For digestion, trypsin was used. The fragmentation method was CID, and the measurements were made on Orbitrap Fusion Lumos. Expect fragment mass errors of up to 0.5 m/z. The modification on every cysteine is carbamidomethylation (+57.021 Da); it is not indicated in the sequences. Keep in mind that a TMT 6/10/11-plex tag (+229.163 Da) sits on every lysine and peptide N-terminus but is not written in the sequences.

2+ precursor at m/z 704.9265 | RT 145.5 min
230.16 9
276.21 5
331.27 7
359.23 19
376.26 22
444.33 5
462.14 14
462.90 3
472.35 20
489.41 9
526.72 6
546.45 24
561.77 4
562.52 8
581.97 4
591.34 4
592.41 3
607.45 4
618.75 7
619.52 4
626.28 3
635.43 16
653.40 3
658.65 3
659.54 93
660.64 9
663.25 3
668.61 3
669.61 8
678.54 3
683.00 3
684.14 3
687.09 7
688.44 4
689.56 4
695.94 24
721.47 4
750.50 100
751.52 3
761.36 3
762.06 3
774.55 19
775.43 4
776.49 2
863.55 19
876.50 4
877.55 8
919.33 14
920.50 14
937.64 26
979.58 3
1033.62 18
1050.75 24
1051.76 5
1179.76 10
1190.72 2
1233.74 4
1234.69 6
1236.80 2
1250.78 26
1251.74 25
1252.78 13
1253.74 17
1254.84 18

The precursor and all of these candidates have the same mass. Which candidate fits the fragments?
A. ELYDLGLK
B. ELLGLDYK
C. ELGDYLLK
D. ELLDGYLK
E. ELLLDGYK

Answer: A
Ion types: b and y; matched: 14 for A, 6 for B, 8 for C, 8 for D and 6 for E.

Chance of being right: 99%
Fragment matches: 376.26 -> y1 | 489.41 -> y2 | 546.45 -> y3 | 659.54 -> y4 | 774.55 -> y5 | 937.64 -> y6 | 1050.75 -> y7 | 359.23 -> b1 | 472.35 -> b2 | 635.43 -> b3 | 750.50 -> b4 | 863.55 -> b5 | 1033.62 -> b7 | 331.27 -> a1 | 444.33 -> a2 | 607.45 -> a3 | 695.94 -> precursor-H2O++ | 660.64 -> y4 isotope | 751.52 -> b4 isotope | 775.43 -> y5 isotope | 1051.76 -> y7 isotope